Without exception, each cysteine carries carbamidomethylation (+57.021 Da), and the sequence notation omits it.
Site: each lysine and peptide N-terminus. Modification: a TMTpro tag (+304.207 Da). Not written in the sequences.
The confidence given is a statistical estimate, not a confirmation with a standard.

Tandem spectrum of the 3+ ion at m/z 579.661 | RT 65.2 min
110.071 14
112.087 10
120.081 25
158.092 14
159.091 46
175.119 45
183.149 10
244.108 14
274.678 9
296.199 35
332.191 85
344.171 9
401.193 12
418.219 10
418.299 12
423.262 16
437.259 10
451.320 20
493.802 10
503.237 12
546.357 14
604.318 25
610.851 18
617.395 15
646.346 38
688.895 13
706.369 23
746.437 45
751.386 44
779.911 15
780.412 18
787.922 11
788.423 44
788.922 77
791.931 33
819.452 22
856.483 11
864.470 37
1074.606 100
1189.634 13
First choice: SRDPIIFSVGWR
Match confidence: confident, 99%
Modifications: only the fixed ones
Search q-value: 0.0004
Source protein: Ribosome biogenesis protein BMS1 homolog (BMS1, Q14692)
Position in protein: 938-949
Taxon: Homo sapiens
Matched peaks: 175.119 [y1], 418.219 [y3], 604.318 [y5], 751.386 [y6], 864.470 [y7], 1074.606 [y9], 1189.634 [y10], 274.678 [b2++], 332.191 [b3++], 437.259 [b5++], 493.802 [b6++], 610.851 [b8++], 688.895 [b10++], 158.092 [y1-NH3], 344.171 [y2-NH3], 401.193 [y3-NH3], 646.346 [b3-NH3], 856.483 [b5-NH3], 244.108 [int GW], 112.087 [R-NH3 immonium], 120.081 [F immonium], 159.091 [W immonium]

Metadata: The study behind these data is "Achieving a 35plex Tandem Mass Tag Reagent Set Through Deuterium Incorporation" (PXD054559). Biological source: Homo sapiens. Recorded for this sample: material: cells. The peptides come from proteins digested with trypsin. Fragmentation = HCD.